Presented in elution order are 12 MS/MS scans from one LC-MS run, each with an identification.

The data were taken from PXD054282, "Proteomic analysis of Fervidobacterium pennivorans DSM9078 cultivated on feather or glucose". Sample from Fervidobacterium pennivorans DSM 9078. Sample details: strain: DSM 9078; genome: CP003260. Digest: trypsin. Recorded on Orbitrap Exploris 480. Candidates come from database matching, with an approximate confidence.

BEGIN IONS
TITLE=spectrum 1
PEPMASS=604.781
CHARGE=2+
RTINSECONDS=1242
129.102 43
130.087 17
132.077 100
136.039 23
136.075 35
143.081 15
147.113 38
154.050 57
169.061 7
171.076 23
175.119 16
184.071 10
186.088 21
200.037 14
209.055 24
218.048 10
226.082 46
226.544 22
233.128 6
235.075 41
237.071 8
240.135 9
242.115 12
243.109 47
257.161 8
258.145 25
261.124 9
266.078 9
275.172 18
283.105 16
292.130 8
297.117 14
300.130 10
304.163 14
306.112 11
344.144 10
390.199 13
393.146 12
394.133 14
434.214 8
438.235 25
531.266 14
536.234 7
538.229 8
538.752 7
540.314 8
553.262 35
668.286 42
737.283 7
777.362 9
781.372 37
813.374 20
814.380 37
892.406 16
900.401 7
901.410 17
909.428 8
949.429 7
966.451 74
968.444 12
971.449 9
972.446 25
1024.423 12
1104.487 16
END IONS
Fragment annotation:
129.102: y1-H2O
130.087: y1-NH3
136.075: Y immonium
147.113: y1
226.082: b2-NH3
243.109: b2
257.161: y2-H2O
258.145: y2-NH3
275.172: y2
283.105: b3-NH3
300.130: b3
344.144: internal-LDD
438.235: y3
536.234: y4-NH3
538.752: y9-H2O++
553.262: y4
668.286: y5
781.372: y6
892.406: y7-NH3
909.428: y7
949.429: y8-NH3
966.451: y8
Rank 1: NQGQLDDYQK
Match confidence: high
Modifications: none

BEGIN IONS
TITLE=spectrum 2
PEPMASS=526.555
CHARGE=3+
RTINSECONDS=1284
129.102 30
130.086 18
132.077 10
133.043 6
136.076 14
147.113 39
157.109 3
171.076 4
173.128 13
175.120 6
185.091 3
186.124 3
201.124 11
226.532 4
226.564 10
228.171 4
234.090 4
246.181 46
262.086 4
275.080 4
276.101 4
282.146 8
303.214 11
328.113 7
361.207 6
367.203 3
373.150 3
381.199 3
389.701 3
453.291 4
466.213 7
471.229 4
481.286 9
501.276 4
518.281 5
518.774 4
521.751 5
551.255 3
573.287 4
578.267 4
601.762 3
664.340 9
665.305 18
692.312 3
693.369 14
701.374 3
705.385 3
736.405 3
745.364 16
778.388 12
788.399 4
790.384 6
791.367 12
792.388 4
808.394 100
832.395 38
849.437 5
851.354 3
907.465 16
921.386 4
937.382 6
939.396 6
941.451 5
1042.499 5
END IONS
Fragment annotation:
133.043: C(cam) immonium
136.076: Y immonium
157.109: y1-H2O
175.120: y1
275.080: b2
303.214: y2
389.701: y6++
471.229: y7++
521.751: y8++
578.267: y4
601.762: y9++
665.305: y5
778.388: y6
941.451: y7
1042.499: y8
Rank 1: NC(cam)TC(cam)TYLSC(cam)DKR
Match confidence: fairly high
Modifications: carbamidomethylation on C2, carbamidomethylation on C4 and carbamidomethylation on C9
Likely also present: RPNIPDDVK, charge 2, m/z 527.29; its peaks: y1 147.113, y2 246.181, y3 361.207, b4 481.286, y5 573.287, b6 693.369, b7 808.394, b8 907.465

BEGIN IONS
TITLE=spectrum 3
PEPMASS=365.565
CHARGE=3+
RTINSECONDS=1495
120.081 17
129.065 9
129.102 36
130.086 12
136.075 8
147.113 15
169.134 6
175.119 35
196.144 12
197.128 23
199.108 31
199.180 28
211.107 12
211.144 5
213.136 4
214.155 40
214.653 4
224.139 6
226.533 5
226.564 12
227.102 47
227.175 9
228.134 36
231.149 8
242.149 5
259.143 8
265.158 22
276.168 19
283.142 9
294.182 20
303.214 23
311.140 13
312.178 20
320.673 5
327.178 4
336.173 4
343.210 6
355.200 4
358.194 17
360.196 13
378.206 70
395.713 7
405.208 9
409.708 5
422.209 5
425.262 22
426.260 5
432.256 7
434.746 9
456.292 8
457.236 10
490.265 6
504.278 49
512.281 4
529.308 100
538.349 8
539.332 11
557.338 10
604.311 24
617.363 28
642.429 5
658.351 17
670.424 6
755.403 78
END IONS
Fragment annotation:
175.119: y1
213.136: y3++
312.178: y2
343.210: b3
425.262: y3
456.292: b4
538.349: y4
539.332: b5-H2O
557.338: b5
642.429: a6
670.424: b6
Rank 1: SRVITLIHR
Match confidence: fairly high
Modifications: none
Likely also present: VQIPEPEKR, charge 3, m/z 365.88; its peaks: b2 228.134, y2 303.214, y3 432.256, y4 529.308, y5 658.351, y6 755.403

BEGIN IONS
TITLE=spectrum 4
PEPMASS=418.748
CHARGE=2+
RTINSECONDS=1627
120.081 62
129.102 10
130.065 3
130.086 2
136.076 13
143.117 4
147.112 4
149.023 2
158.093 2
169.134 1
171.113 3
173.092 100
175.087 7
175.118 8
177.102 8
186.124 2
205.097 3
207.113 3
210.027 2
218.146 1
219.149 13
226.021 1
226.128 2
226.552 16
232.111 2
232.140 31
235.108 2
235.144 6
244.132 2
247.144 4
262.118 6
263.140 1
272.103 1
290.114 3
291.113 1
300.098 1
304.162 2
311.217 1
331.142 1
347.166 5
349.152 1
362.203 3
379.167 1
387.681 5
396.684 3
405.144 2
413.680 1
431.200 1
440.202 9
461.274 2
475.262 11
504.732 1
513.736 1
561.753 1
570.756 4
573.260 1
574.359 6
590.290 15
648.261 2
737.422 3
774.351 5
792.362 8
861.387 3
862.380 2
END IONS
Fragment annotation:
129.102: y1-H2O
130.086: y1-NH3
136.076: Y immonium
147.112: y1
235.144: a2
263.140: b2
362.203: y3
461.274: y4
574.359: y5
737.422: y6
Rank 1: VYIVNTK
Match confidence: fairly high
Modifications: none

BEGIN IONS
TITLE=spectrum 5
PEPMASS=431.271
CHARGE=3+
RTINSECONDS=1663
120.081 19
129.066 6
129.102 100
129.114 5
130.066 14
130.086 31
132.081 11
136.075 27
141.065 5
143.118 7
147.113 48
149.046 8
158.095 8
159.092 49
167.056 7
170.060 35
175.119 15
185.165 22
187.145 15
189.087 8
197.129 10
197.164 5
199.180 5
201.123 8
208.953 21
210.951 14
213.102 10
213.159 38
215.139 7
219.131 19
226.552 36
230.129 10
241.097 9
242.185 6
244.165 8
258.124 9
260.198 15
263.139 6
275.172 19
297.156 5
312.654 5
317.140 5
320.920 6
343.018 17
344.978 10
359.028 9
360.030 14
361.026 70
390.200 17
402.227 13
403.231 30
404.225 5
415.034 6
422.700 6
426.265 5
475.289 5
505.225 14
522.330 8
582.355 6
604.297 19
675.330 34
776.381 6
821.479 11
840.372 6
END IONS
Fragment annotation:
129.102: y1-H2O
130.086: y1-NH3
136.075: Y immonium
147.113: y1
242.185: b2
260.198: y2
475.289: y8++
522.330: y4
582.355: y10++
821.479: y7
Rank 1: KLTKAEVYVLK
Match confidence: high
Modifications: none

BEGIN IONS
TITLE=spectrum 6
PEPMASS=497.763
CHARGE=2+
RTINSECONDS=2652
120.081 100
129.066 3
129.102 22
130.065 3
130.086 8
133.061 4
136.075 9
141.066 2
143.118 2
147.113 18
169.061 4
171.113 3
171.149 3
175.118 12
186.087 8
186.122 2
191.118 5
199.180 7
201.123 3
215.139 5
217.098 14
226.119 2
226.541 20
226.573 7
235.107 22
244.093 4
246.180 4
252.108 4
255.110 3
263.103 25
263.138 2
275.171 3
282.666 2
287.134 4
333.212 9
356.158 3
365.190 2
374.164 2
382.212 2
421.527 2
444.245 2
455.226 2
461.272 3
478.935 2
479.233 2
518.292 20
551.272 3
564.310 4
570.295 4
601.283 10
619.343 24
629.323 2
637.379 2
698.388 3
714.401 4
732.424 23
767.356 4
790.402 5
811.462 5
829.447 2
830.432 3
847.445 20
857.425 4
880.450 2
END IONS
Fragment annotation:
120.081: F immonium
129.102: y1-H2O
130.086: y1-NH3
147.113: y1
186.087: internal-GQ
215.139: internal-LT
235.107: a2
246.180: y2
263.103: b2
287.134: internal-TGQ
333.212: y3
374.164: internal-TGQS
444.245: y4-NH3
461.272: y4
518.292: y5
619.343: y6
732.424: y7
829.447: y8-H2O
830.432: y8-NH3
847.445: y8
Rank 1: FDLTGQSVK
Match confidence: high
Modifications: none

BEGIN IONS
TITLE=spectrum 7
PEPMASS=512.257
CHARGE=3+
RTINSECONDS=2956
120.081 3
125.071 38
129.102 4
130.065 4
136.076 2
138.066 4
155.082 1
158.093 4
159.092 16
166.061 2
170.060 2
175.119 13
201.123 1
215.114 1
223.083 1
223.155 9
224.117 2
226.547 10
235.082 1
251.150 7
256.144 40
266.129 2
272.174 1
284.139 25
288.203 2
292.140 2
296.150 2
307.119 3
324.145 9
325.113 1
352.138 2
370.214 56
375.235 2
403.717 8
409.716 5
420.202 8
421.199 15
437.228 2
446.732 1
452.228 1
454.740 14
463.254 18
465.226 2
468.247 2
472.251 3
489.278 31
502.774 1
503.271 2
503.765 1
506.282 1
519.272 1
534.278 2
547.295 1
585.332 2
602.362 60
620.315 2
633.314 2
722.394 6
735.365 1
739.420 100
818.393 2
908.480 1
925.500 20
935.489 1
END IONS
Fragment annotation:
120.081: F immonium
158.093: y1-NH3
159.092: W immonium
175.119: y1
215.114: y2-NH3
420.202: y4
519.272: y5
620.315: b5
633.314: y6
818.393: y8
Rank 1: GTKFWPGQNVGMGR
Match confidence: fairly high
Modifications: none

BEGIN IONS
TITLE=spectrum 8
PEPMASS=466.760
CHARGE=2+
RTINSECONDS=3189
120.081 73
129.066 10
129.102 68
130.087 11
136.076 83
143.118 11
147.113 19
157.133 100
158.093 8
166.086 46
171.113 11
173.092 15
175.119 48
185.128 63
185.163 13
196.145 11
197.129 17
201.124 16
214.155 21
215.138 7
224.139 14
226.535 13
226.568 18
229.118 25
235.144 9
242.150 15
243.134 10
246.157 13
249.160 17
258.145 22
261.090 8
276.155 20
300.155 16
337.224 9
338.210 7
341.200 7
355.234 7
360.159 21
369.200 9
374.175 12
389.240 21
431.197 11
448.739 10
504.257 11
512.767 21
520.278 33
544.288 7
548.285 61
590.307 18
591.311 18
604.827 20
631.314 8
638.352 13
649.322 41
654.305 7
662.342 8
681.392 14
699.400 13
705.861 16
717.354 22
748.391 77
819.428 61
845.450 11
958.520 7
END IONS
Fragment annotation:
129.102: y1-H2O
130.087: y1-NH3
147.113: y1
157.133: a2
185.128: b2
258.145: y2-H2O
276.155: y2
300.155: internal-AVE
360.159: internal-VEM
374.175: internal-EML
389.240: y3
431.197: internal-AVEM
520.278: y4
631.314: y5-H2O
649.322: y5
748.391: y6
819.428: y7
Rank 1: LAVEMLEK
Match confidence: high
Modifications: none

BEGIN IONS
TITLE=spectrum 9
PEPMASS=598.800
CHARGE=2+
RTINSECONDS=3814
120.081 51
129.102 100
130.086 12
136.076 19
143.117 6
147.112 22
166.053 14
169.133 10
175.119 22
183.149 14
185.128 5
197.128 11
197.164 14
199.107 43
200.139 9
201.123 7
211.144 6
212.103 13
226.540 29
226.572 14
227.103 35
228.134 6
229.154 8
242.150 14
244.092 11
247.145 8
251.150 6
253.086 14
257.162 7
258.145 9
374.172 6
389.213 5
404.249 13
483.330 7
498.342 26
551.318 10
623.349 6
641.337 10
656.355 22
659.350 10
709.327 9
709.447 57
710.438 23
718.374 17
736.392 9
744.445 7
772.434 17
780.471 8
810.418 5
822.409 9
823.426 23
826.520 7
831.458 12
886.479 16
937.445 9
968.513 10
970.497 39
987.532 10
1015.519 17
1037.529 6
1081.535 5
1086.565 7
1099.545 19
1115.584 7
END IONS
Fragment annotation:
120.081: F immonium
129.102: y1-H2O
130.086: y1-NH3
147.112: y1
199.107: a2
227.103: b2
258.145: internal-SGL
374.172: b3
404.249: y4
551.318: y5
736.392: y7
823.426: y8
970.497: y9
1081.535: y10-H2O
1099.545: y10
Rank 1: PEFSNAFSGLK
Match confidence: high
Modifications: none
Likely also present: KIAGIPVFHISELNQK, charge 3, m/z 598.68; its peaks: y3 389.213, b5 483.330, y6 718.374, b8 826.520, y7 831.458, y8 968.513, y9 1115.584

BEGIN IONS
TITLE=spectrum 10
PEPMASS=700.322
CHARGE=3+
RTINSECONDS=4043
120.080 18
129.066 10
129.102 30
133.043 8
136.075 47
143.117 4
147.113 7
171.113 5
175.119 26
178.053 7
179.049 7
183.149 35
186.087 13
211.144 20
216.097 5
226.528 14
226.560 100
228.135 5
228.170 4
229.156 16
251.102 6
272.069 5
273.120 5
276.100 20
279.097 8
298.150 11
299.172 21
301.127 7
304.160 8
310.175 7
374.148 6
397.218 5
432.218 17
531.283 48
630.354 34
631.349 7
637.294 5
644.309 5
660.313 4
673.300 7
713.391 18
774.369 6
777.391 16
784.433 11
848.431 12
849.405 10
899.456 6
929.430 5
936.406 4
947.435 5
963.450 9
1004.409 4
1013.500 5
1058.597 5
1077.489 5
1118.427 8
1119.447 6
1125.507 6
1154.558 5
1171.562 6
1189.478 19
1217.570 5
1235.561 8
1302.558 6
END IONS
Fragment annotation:
129.066: b2
136.075: Y immonium
175.119: y1
186.087: b3
273.120: internal-GTN
304.160: y2
374.148: b5
432.218: y3
531.283: y4
630.354: y5
713.391: y6-CH4SO
777.391: y6
784.433: y7-CH4SO
848.431: y7
899.456: y8-CH4SO
963.450: y8
1013.500: y9-CH4SO
1077.489: y9
1171.562: y11-CH4SO
1217.570: y11-H2O
1235.561: y11
Rank 1: GAGGMVDYLGTNDAM(ox)VVQER
Match confidence: high
Modifications: oxidation on M15

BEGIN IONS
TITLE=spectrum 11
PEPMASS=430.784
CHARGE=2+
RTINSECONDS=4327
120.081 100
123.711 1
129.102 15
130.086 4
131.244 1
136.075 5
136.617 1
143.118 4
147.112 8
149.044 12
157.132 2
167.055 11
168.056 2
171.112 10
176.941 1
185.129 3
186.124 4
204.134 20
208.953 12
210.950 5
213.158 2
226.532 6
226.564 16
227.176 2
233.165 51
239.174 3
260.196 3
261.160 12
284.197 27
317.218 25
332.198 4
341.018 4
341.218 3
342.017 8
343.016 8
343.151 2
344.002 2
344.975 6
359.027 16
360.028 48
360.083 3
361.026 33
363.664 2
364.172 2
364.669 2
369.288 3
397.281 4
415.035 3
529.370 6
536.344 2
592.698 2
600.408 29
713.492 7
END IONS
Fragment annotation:
120.081: F immonium
129.102: y1-H2O
130.086: y1-NH3
143.118: internal-AV-CO
147.112: y1
157.132: internal-LA-CO
171.112: internal-AV
185.129: internal-LA
186.124: y2-H2O
204.134: y2
213.158: internal-VI
227.176: internal-IL
233.165: a2
261.160: b2
284.197: internal-LAV
317.218: y3
332.198: b3
397.281: internal-LAVI
529.370: y5
600.408: y6
713.492: y7
Rank 1: FLAVILGK
Match confidence: high
Modifications: none

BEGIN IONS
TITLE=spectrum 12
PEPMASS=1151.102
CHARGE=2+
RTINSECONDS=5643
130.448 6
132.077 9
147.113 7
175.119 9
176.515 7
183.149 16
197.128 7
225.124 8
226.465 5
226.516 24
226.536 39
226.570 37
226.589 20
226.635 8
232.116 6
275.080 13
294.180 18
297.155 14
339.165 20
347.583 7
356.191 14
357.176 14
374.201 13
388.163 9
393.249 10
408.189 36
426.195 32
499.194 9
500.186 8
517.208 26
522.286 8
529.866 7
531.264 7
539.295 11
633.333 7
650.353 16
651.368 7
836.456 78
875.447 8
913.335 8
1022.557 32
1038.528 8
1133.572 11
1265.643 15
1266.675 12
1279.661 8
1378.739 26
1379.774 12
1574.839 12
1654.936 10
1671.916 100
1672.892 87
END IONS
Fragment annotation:
147.113: y1
197.128: internal-PV
225.124: b2-H2O
275.080: internal-NC(cam)
294.180: y2
339.165: b3-H2O
357.176: b3
388.163: internal-LNC(cam)
393.249: internal-PPVV
499.194: b4-H2O
500.186: b4-NH3
517.208: b4
650.353: internal-PPVVEQ
836.456: y14++
1022.557: y8
1133.572: b10-H2O
1378.739: y11
1574.839: y13
1671.916: y14
Rank 1: ELNC(cam)IPPVVEQPQYNLIFK
Match confidence: fairly high
Modifications: carbamidomethylation on C4